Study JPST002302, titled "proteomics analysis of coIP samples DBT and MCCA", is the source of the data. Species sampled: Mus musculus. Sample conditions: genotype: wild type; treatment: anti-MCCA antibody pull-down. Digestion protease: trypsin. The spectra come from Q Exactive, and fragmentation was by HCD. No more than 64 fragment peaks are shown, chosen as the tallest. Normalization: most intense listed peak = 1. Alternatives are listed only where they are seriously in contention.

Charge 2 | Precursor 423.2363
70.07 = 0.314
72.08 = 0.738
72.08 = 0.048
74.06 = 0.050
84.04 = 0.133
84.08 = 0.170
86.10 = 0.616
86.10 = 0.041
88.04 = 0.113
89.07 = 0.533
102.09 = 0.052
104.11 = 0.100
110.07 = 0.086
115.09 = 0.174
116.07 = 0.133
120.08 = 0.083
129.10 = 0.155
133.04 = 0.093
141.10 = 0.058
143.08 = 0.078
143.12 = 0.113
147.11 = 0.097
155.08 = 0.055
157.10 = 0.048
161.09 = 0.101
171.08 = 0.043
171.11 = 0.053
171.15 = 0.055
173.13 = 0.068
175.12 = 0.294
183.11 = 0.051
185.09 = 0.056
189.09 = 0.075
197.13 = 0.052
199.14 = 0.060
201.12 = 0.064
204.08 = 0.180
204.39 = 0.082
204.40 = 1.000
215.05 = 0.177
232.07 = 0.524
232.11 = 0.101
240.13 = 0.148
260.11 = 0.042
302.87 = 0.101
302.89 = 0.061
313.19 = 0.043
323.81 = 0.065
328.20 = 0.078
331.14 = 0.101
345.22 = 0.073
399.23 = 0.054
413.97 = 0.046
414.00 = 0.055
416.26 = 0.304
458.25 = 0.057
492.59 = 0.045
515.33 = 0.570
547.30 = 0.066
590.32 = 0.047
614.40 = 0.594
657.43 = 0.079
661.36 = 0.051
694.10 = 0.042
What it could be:
#1 AC(cam)VVAGLR (prob. 99%)
Modifications: carbamidomethylation on C2; Monoisotopic mass: 844.4589 Da; Error: -1.0 ppm; Explained intensity: 47%; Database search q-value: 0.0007; Source protein: Prostamide/prostaglandin F synthase (Prxl2b, Q9DB60); Organism: Mus musculus; Order not shown by the fragments: A1-C2, G6-L7
Fragment ions:
72.08 → imm(V)
86.10 → imm(L/I)
133.04 → imm(C(cam))
143.12 → int(VA-CO)
171.11 → int(VA)
171.15 → int(VV-CO)
175.12 → y1+
199.14 → int(VV)
204.08 → a2+
232.07 → b2+
232.11 → int(C(cam)V-CO)
260.11 → int(C(cam)V)
328.20 → y3-NH3+
331.14 → b3+
345.22 → y3+
399.23 → y4-NH3+
416.26 → y4+
515.33 → y5+
614.40 → y6+